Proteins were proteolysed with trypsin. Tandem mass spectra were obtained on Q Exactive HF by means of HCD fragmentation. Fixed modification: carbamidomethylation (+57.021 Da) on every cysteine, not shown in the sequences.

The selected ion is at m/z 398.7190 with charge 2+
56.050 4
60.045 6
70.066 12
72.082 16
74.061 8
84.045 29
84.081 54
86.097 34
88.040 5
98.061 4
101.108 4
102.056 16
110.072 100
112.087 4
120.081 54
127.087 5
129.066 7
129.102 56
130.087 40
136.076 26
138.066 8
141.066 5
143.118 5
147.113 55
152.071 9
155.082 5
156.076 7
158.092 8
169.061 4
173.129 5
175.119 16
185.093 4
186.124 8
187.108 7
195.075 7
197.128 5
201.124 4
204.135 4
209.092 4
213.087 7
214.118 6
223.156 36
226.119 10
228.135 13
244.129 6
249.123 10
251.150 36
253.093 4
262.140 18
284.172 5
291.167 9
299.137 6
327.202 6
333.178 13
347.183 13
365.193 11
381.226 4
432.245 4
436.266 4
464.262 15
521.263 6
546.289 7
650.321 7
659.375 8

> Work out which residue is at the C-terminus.
Lysine, K.

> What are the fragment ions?
147.113 -> y1 +K; 262.140 -> y2 +D; 333.178 -> y3 +A; 432.245 -> y4 +V; 546.289 -> y5 +N; 659.375 -> y6 +L; 251.150 -> b2 +HL; 365.193 -> b3 +N; 464.262 -> b4 +V; 650.321 -> b6 +AD; 129.102 -> y1-H2O; 130.087 -> y1-NH3; 244.129 -> y2-H2O; 347.183 -> b3-H2O; 223.156 -> a2; 436.266 -> a4; 186.124 -> internal NV-CO; 214.118 -> internal NV; 228.135 -> internal LN; 327.202 -> internal LNV; 72.082 -> imm. V; 84.081 -> imm. K-NH3; 86.097 -> imm. L/I; 88.040 -> imm. D; 101.108 -> imm. K; 110.072 -> imm. H

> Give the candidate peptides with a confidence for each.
{"HLNVADK": 0.99}

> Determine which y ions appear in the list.
y1, y2, y3, y4, y5 and y6.

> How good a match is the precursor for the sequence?
Error in ppm: -0.6 (calculated m/z 398.7192).

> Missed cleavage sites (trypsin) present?
Count: 0.